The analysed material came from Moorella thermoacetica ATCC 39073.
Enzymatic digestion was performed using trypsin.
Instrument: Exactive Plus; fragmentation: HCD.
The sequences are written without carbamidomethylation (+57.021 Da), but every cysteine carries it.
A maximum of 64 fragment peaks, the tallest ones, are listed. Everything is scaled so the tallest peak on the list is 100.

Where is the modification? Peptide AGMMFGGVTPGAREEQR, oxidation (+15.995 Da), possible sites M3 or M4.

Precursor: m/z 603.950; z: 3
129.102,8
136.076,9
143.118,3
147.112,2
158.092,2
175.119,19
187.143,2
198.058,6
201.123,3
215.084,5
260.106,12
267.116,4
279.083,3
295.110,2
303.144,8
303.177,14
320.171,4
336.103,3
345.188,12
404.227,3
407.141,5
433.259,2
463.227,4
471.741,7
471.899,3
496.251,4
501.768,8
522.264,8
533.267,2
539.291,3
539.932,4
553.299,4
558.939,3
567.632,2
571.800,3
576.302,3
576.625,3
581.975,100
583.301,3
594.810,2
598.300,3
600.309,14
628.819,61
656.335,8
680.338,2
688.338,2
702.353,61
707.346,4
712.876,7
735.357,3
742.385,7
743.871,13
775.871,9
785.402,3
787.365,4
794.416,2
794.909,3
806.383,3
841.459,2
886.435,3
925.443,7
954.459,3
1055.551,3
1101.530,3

The signal assigned to b3 at 260.106 and y14++ at 775.871 is compatible with M4 and not with M3. The modification lies on M4, hence AGMM(+15.99)FGGVTPGAREEQR.

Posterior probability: 99%
Peak annotations: {"158.092": "y1-NH3", "175.119": "y1", "201.123": "internal VT", "260.106": "b3", "267.116": "internal M(+15.99)F-CO", "279.083": "internal MM(+15.99)", "295.110": "internal M(+15.99)F", "303.177": "y2", "336.103": "internal GMM(+15.99)", "407.141": "b4", "463.227": "y8-NH3++", "471.741": "y8++", "522.264": "y9++", "571.800": "y10++", "600.309": "y11++", "628.819": "y12++", "702.353": "y13++", "743.871": "y14-CH4SO++", "775.871": "y14++", "925.443": "y8-NH3"}